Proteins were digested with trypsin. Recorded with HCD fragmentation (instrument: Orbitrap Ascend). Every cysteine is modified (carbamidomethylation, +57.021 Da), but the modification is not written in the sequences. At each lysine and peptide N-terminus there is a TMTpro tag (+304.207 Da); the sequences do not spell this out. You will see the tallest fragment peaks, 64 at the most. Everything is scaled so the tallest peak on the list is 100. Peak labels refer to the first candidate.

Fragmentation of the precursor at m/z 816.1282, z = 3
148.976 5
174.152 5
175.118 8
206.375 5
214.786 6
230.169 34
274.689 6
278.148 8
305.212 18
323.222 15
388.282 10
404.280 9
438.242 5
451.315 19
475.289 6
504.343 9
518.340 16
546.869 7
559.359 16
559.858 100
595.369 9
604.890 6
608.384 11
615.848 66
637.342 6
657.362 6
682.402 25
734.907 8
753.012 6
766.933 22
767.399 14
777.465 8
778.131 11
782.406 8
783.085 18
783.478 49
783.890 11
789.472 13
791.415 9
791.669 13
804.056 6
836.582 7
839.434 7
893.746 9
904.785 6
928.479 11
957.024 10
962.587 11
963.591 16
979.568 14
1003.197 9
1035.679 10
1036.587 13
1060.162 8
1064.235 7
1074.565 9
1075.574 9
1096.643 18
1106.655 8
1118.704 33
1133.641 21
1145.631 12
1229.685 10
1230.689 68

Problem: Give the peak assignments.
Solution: y1 +K 451.32, y3 +GS 595.37, y4 +S 682.40, y7 +PSL 979.57, y8 +G 1036.59, y9 +P 1133.64, y10 +P 1230.69, y10++ 615.85, b1 +V 404.28, b2 +K 836.58, b4 +AQ 1035.68, b4++ 518.34, y11-H3PO4++ 657.36, b5-H3PO4 1118.70, b5-H3PO4++ 559.86, b6-H3PO4++ 608.38, p-H3PO4+++ 783.48, internal KA 504.34, intact tag 305.21

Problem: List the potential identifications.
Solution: VKAQT(ph)PPGPSLSGSK (very strong)

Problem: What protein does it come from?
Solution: Serine/arginine repetitive matrix protein 2 (SRRM2, Q9UQ35, Homo sapiens), residues 999 to 1013.

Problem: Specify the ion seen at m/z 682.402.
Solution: The ion y4 gives the peak at m/z 682.402; it corresponds to the last 4 residues (SGSK), charge 1+.

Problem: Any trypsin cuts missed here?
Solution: The chain stayed uncut after K2, which makes 1.